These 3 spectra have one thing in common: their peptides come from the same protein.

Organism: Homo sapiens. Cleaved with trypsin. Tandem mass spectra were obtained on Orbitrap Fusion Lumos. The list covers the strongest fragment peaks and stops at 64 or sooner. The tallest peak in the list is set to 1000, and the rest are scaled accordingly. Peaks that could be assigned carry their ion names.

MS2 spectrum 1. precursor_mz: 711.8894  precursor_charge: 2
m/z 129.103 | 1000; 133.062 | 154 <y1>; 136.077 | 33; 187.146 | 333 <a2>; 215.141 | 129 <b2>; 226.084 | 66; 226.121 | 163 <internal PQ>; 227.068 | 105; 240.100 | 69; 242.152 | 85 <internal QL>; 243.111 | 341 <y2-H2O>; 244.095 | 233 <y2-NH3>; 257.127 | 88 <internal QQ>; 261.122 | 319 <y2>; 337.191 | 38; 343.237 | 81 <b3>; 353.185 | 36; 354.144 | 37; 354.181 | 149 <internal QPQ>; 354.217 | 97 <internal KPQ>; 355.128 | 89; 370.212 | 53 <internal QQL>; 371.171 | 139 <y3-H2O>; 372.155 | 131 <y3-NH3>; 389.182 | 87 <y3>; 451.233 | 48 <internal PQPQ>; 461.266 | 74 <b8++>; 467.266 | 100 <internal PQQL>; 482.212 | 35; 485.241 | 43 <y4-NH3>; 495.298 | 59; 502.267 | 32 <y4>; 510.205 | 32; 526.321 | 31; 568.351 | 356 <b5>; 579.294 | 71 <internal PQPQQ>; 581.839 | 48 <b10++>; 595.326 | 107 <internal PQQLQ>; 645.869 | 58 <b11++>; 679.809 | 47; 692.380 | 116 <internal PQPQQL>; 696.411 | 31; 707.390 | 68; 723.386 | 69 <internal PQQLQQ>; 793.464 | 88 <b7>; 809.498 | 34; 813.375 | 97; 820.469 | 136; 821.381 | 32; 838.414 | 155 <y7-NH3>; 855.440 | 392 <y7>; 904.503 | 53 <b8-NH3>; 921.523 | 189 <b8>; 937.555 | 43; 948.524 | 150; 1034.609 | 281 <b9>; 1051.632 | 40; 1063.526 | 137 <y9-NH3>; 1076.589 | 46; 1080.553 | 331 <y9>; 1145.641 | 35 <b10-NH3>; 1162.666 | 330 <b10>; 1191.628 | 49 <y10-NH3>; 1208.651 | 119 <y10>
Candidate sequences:
1) TLKPQPQQLQQN	confident, 99%

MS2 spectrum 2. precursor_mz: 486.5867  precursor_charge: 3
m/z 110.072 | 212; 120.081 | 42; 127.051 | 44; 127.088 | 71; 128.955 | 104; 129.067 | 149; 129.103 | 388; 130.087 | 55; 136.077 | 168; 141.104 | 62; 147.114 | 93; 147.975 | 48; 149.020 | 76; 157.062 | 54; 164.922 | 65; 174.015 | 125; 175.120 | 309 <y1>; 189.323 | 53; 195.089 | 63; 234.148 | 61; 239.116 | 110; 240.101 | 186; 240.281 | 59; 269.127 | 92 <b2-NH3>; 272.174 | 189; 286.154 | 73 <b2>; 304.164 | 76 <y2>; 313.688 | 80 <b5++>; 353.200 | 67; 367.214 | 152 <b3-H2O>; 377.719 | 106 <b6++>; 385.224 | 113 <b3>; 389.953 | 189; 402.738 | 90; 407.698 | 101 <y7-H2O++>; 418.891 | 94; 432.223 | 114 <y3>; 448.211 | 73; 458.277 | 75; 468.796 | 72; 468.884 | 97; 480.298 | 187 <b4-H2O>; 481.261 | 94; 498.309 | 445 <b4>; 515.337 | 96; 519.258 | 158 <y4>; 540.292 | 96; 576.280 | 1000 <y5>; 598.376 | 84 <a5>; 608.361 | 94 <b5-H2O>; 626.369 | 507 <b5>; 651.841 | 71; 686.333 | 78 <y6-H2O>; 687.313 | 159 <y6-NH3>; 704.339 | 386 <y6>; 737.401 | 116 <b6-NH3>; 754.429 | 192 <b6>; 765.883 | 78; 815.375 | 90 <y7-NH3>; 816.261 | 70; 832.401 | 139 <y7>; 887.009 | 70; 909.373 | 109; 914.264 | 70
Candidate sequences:
1) ERVLQQQGSQER	confident, 99%

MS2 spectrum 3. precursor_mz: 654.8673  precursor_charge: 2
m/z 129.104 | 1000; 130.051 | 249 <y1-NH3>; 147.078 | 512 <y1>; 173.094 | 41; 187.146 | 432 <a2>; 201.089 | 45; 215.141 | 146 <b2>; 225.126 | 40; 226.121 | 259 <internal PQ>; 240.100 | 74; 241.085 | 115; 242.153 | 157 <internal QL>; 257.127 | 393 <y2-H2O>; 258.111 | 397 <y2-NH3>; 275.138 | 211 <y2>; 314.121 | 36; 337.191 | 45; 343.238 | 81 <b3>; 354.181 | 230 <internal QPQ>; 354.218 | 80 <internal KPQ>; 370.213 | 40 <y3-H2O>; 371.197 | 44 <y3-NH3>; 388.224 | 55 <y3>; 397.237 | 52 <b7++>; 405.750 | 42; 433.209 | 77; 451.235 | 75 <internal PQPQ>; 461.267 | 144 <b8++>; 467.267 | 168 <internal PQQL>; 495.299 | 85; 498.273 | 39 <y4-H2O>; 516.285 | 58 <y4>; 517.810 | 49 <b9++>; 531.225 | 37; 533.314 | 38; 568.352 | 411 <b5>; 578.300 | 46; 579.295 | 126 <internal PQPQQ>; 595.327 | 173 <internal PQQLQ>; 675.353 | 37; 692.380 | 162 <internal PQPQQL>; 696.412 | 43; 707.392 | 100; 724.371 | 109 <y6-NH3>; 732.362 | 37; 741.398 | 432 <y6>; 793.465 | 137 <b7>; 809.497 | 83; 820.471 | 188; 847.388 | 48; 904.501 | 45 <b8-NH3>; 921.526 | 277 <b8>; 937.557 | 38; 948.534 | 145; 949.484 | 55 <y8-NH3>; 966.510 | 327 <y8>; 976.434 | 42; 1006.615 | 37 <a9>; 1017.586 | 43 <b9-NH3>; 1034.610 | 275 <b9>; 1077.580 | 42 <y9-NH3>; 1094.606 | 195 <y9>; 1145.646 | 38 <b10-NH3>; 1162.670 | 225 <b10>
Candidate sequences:
1) TLKPQPQQLQQ	confident, 99%

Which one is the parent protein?
Uncharacterized protein C11orf52 (C11orf52, Q96A22).

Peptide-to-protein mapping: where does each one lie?
TLKPQPQQLQQ (30-40), TLKPQPQQLQQN (30-41), ERVLQQQGSQER (54-65).

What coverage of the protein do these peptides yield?
They cover 20% of the protein, 24 of its 123 residues.